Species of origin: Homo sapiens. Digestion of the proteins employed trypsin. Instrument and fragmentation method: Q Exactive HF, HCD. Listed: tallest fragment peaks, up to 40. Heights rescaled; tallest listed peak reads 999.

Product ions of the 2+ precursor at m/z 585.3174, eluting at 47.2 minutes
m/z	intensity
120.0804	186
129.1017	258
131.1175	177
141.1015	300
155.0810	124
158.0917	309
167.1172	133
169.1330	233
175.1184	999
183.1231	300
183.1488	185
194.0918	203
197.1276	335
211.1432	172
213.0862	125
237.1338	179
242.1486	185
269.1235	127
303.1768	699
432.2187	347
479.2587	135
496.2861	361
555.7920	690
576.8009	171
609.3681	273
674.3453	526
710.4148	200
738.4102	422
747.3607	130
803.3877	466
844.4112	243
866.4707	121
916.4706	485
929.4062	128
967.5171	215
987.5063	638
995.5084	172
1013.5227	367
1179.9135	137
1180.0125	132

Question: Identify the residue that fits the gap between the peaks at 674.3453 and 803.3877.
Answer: The spacing of 129.0424 matches glutamate (E), whose residue mass is 129.0426.

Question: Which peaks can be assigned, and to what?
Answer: y1 at 175.1184, y3 at 432.2187, y5 at 674.3453, y6 at 803.3877, y7 at 916.4706, y8 at 987.5063, b1 at 183.1231, b4 at 496.2861, b5 at 609.3681, b6 at 738.4102, b7 at 866.4707, b8 at 995.5084, y1-NH3 at 158.0917, b2-NH3 at 237.1338, b4-NH3 at 479.2587, a6 at 710.4148, a8 at 967.5171, precursor-NH3++ at 576.8009

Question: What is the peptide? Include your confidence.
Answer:
  (+26)-RALELEQER (prob. 0.90)

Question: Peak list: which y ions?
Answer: y1, y3, y5, y6, y7 and y8.

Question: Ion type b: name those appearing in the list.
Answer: b1, b4, b5, b6, b7 and b8.

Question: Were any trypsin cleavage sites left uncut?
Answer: 1 altogether: after R1.

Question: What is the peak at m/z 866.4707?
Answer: m/z 866.4707 represents b7, namely the first 7 residues (RALELEQ), charge 1+.